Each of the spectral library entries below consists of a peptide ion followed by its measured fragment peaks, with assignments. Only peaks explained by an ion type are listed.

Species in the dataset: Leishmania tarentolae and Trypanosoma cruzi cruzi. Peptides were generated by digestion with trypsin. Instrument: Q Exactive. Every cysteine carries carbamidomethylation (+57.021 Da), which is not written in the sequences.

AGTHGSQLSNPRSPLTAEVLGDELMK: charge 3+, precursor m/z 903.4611
• [278.1510,42%] [y2]
• [339.1762,24%] [a4]
• [367.1701,32%] [b4]
• [391.2347,18%] [y3]
• [502.2667,12%] [y4-H2O]
• [511.2248,12%] [b6]
• [520.2776,26%] [y4]
• [639.2788,13%] [b7]
• [692.3271,17%] [y6]
• [752.3793,13%] [b8]
• [805.4105,24%] [y7]
• [827.0923,95%] [y23^3]
• [829.4120,15%] [b17-H2O^2]
• [838.4301,30%] [b17^2]
• [878.4661,28%] [y16^2]
• [897.4501,43%] [precursor-H2O^3]
• [943.9722,14%] [b19-NH3^2]
• [952.4749,49%] [b19^2]
• [953.4561,14%] [b10]
• [978.9912,15%] [y18^2]
• [1009.0236,16%] [b20^2]
• [1035.5442,22%] [y19^2]
• [1095.0490,30%] [b22^2]
• [1143.0802,21%] [y21^2]
• [1159.5591,32%] [b23^2]
• [1171.6046,100%] [y22^2]
• [1216.1140,27%] [b24^2]
• [1281.6221,15%] [b25^2]
How sure: 99%